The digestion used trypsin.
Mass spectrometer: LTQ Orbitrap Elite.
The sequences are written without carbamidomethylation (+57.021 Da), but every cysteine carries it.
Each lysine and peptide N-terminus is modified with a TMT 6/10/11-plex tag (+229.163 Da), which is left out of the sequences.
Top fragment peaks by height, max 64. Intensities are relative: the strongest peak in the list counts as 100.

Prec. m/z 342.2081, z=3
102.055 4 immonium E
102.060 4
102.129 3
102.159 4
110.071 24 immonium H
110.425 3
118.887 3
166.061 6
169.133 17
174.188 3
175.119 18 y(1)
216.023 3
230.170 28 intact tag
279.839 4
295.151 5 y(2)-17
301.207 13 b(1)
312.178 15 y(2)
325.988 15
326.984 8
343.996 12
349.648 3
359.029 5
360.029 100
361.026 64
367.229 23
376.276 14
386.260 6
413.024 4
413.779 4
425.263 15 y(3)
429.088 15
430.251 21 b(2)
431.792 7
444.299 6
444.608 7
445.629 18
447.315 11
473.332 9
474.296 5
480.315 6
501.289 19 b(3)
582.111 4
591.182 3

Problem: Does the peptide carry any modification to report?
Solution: None.

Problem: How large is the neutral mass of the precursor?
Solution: Applying (m/z − 1.00728) × 3 yields 1023.602 Da.

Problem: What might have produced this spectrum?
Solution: AEAVLHR
Assignment confidence: 98%
Competing matches: none in contention